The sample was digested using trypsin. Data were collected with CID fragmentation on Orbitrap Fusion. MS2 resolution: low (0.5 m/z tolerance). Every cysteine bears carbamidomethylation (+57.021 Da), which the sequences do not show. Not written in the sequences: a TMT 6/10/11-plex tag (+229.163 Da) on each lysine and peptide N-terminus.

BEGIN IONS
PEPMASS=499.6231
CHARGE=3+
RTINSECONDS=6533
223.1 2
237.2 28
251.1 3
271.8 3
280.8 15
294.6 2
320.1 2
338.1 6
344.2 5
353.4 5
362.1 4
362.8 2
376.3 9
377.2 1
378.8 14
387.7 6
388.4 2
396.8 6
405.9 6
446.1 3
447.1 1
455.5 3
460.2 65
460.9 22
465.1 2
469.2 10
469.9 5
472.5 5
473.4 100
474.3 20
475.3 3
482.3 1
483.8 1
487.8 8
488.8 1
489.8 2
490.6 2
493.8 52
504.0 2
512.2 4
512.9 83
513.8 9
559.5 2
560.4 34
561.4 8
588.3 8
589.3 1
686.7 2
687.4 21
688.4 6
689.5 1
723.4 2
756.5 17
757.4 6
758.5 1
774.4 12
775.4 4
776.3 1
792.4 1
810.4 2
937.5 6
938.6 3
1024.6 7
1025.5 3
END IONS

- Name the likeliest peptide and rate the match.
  {"LMNTTFSPK": 0.99}

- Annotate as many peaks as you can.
  - y2, 473.4
- b6-H2O(2+), 460.2
- precursor-H2O(3+), 493.8
- y3, 560.4
- y2(2+), 237.2
- y3(2+), 280.8
- b6(2+), 469.2
- y1, 376.3
- b3, 588.3
- b7, 1024.6
- b6, 937.5
- b7 M+1, 1025.5
- b6 M+1, 938.6
- y1 M+1, 377.2
- b3 M+1, 589.3

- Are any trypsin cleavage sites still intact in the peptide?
  No missed sites.